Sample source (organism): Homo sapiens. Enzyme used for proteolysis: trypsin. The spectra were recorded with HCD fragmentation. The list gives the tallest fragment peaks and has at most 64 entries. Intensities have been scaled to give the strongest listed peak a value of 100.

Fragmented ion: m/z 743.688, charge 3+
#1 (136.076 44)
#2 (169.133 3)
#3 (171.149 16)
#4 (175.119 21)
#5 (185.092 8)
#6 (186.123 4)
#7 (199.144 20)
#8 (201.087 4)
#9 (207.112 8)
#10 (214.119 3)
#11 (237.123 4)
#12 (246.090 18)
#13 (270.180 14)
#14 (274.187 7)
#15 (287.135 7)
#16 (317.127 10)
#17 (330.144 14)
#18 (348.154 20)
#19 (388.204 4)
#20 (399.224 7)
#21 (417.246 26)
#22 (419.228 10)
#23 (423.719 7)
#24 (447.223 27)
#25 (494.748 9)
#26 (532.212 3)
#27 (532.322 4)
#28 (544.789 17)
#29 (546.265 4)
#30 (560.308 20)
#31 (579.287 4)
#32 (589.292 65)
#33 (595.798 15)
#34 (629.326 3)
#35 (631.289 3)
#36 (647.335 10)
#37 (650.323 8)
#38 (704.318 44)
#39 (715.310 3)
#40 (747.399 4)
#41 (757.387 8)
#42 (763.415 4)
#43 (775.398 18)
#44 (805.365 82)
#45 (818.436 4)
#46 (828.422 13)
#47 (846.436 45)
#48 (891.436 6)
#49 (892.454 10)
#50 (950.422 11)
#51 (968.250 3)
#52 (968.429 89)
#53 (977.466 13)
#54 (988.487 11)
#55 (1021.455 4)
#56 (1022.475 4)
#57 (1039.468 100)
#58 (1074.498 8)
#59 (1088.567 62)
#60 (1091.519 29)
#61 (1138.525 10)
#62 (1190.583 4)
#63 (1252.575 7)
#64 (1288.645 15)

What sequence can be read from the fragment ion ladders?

Precursor record: m/z 743.688 | charge 3+ | neutral mass 2228.042 Da.

y series, reading in from the C-terminus, initial value water plus a proton (19.018):
y1 175.119: +156.101 = R
y3 417.246: +242.127 = a mass that would fit E + L/I, or K + N
y5 589.292: +172.046 = a mass that would fit D + G
y6 704.318: +115.026 = D
y7 805.365: +101.047 = T
y8 968.429: +163.064 = Y
y9 1039.468: +71.039 = A
y10 1138.525: +99.057 = V
y11 1252.575: +114.050 = N
Going from the last y ion to the whole peptide (MH+): 976.47 = an unassigned stretch

b series (read from the N-terminus; start 1.007, a proton):
b2 185.092: +184.085 = a mass that would fit P + S
b3 348.154: +163.062 = Y
b4 447.223: +99.069 = V
b5 560.308: +113.085 = L/I
b6 647.335: +87.027 = S
b(n) 775.398: +128.063 = a mass that would fit Q, or A + G
b(n) 846.436: +71.038 = A
b(n) 977.466: +131.030 = M
b(n) 1091.519: +114.053 = N
b(n) 1190.583: +99.064 = V

Putting the steps together: <gap 184.085>YVLS<gap 128.063>AMNVAYTD<gap 172.046><gap 242.127>R. This is not a full sequence. Any L could be I.

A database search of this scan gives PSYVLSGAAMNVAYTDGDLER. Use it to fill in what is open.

184.085 Da is PS, whose residues add up to 184.085.
128.063 Da is GA, whose residues add up to 128.059.
172.046 Da is GD, whose residues add up to 172.048.
242.127 Da is LE, whose residues add up to 242.127.
Whole peptide: calculated 2228.042 Da, measured 2228.042.

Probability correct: 99%
Fragment assignments:
- immonium Y, 136.076
- y1, 175.119
- b2, 185.092
- int NV-CO, 186.123
- int NV, 214.119
- int MN, 246.090
- y2-NH3, 287.135
- int AMN, 317.127
- b3-H2O, 330.144
- b3, 348.154
- y3, 417.246
- a4, 419.228
- b4, 447.223
- b5, 560.308
- y5, 589.292
- b6-H2O, 629.326
- b6, 647.335
- y6, 704.318
- a8, 747.399
- b8-H2O, 757.387
- b8, 775.398
- y7, 805.365
- a9, 818.436
- b9-H2O, 828.422
- b9, 846.436
- y8-H2O, 950.422
- y8, 968.429
- b10, 977.466
- y9-H2O, 1021.455
- y9, 1039.468
- b11-NH3, 1074.498
- b11, 1091.519
- y10, 1138.525
- b12, 1190.583
- y11, 1252.575